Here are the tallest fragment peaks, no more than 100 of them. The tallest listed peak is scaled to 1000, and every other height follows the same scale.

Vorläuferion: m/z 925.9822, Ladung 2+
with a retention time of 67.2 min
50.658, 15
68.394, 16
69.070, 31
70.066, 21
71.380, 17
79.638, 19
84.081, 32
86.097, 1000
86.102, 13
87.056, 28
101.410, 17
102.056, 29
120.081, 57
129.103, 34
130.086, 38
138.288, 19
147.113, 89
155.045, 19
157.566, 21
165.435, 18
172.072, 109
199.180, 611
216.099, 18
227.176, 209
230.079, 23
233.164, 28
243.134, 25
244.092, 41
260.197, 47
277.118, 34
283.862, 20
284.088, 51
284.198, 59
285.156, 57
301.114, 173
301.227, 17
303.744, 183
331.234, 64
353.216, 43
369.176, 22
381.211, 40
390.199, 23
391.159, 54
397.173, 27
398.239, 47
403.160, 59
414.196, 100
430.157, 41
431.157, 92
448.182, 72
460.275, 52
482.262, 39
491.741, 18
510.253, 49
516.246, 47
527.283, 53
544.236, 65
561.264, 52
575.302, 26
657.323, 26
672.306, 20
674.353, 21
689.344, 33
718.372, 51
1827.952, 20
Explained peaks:
147.113  y1
260.197  y2
331.234  y3
460.275  y4
575.302  y5
689.344  y6
227.176  b2
284.198  b3
398.239  b4
527.283  b5
674.353  b6
129.103  y1-H2O
130.086  y1-NH3
381.211  b4-NH3
510.253  b5-NH3
657.323  b6-NH3
199.180  a2
172.072  int GN
216.099  int NE-CO
230.079  int ND
243.134  int IE
244.092  int NE
277.118  int EF
285.156  int IGN
301.114  int GNE
390.199  int EFI
391.159  int NEF
414.196  int IGNE
430.157  int NDEA
448.182  int GNEF
84.081  immonium K-NH3
86.097  immonium L/I
87.056  immonium N
102.056  immonium E
120.081  immonium F
Best candidate: IIGNEFIEVFNDEAIK
Confidence: 99%
Chemical formula: C85H131N19O27; Theoretical neutral mass: 1849.9462 Da; Matched intensity: 76%; Bonds covered: 11 of 15; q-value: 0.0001; Protein: GMP synthase [glutamine-hydrolyzing] (guaA, A0ABN9YSB5); Measured neutral mass: 1849.950 Da; Stretches of unproven order: I7-F10

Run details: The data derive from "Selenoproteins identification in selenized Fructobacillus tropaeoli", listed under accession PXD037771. The sample analysed here came from Fructobacillus tropaeoli. Sample details: strain: CRL 2034; material: cell-free extract; medium: MRSf; time: 24 h growth; extract: size-exclusion chromatography selenium peak fraction, trypsin digest. The protease used was trypsin. Mass spectrometer Q Exactive HF, fragmentation HCD.